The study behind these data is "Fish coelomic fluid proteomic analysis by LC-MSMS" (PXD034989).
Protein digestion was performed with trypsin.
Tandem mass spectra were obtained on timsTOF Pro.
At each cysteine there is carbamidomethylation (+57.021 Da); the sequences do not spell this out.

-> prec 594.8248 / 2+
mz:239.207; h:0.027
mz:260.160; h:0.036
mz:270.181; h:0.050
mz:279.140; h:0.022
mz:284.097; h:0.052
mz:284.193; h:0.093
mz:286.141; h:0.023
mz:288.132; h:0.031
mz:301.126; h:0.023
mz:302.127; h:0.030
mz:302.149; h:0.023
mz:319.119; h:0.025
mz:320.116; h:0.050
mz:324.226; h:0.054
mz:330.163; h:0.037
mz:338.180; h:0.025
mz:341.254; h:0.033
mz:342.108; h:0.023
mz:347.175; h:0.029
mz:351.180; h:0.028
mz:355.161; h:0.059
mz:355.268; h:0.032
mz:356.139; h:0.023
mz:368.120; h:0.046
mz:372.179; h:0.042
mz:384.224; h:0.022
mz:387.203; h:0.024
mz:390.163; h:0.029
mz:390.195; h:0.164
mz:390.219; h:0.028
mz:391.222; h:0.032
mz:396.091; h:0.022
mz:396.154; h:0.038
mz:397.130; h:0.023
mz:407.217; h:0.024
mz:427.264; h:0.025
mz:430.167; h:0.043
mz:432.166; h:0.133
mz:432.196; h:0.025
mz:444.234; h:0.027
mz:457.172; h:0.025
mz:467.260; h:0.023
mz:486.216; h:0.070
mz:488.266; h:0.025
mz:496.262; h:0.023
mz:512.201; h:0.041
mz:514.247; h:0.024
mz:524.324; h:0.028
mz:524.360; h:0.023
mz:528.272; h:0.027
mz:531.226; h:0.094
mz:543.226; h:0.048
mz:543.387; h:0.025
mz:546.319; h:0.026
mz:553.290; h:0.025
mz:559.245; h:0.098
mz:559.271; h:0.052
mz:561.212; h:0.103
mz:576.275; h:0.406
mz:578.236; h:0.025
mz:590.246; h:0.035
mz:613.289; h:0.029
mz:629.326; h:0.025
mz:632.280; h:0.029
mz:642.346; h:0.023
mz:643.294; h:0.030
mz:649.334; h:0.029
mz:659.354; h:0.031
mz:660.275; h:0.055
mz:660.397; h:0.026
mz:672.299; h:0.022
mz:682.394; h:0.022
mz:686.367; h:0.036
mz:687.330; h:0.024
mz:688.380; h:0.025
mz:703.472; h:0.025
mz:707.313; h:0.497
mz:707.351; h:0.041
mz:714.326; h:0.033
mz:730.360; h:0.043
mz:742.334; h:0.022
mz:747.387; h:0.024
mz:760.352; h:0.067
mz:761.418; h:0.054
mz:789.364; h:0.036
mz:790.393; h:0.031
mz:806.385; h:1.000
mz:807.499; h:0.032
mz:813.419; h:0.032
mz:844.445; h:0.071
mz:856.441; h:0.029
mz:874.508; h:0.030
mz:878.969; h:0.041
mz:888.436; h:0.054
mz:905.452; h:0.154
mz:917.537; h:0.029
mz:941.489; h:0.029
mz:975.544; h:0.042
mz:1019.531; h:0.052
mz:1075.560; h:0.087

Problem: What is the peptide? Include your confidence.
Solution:
* LGLVVMWNEK: near certain, 99%

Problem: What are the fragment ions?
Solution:
y3	390.195
y4	576.275
y5	707.313
y6	806.385
y7	905.452
y9	1075.560
b3	284.193
y3-H2O	372.179
y4-NH3	559.245
y6-NH3	789.364
y7-NH3	888.436
int GLV	270.181
int WN	301.126
int WNE	430.167
int MWN	432.166
int MWNE	561.212

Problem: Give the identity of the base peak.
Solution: Peak at m/z 806.385, assigned y6: the last 6 residues (VMWNEK), charge 1+.

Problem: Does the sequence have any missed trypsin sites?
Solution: None present.

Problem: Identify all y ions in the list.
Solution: y3, y4, y5, y6, y7 and y9.